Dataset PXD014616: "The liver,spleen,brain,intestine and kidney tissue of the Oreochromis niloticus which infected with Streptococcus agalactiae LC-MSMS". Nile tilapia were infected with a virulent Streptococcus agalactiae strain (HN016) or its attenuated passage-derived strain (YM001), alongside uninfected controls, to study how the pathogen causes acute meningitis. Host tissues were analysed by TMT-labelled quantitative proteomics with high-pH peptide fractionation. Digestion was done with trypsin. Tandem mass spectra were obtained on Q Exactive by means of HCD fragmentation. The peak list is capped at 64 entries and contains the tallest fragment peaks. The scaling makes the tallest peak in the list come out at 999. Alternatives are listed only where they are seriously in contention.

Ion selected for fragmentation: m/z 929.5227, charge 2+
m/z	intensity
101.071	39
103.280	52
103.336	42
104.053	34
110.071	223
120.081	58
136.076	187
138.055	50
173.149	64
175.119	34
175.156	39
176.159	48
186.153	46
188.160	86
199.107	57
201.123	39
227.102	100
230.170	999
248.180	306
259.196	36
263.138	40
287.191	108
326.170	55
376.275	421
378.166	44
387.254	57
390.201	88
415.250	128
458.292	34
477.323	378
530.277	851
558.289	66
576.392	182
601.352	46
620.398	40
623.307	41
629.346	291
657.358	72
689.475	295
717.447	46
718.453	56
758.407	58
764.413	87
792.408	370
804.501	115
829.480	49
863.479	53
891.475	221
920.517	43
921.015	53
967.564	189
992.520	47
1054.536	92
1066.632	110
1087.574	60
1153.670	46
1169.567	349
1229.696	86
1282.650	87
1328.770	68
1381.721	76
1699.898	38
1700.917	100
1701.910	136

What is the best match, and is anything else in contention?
{"[TMT6plex]-GQDVYVYDIVTK[TMT6plex]": 0.99}

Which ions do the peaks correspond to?
Imm-Q (101.071); Imm-Y (136.076); int VT (201.123); cleaved tag (230.170); a1 (259.196); int VY (263.138); b1 (287.191); y1 (376.275); int DVY (378.166); a2 (387.254); b2 (415.250); y2 (477.323); b3 (530.277); y3 (576.392); a4 (601.352); b4 (629.346); y4 (689.475); a5 (764.413); b5 (792.408); y5 (804.501); a6 (863.479); b6 (891.475); parent-H2O^2 (920.517); parent-NH3^2 (921.015); y6 (967.564); b7 (1054.536); y7 (1066.632); b8 (1169.567); y8 (1229.696); b9 (1282.650); y9 (1328.770); b10 (1381.721)

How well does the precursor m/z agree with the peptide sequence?
m/z (calc) = 929.5218; error = +1.0 ppm.

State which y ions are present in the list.
y1, y2, y3, y4, y5, y6, y7, y8 and y9.